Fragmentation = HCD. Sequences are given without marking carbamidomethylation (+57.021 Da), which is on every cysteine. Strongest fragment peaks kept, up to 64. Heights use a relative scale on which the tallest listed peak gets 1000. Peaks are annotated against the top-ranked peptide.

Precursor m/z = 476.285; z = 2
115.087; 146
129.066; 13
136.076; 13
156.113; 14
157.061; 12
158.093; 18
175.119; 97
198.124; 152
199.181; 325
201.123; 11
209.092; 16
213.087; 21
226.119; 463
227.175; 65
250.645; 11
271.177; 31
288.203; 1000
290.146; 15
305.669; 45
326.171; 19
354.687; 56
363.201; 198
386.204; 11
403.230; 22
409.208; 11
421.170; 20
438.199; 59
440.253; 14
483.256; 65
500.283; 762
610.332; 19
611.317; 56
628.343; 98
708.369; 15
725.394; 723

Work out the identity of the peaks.
y2 at 288.203; y4 at 500.283; y6 at 725.394; internal-PQ at 226.119; a2 at 199.181; y6^2 at 363.201; internal-PQ-CO at 198.124; y5 at 628.343; y1 at 175.119; b2 at 227.175; y4-NH3 at 483.256; internal-PQPD at 438.199; y6-NH3^2 at 354.687; y5-NH3 at 611.317; y5-H2O^2 at 305.669; y2-NH3 at 271.177; y3 at 403.230; internal-PD at 213.087; internal-PDL at 326.171; y5-H2O at 610.332; y1-NH3 at 158.093; y6-NH3 at 708.369; y4^2 at 250.645; y3-NH3 at 386.204

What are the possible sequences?
LLPQPDLR (confidence 0.85); alternatively LIPQPDLR (confidence 0.15)
The sequence fits with Ile and with Leu.

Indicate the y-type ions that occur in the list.
y1, y2, y3, y4, y5 and y6.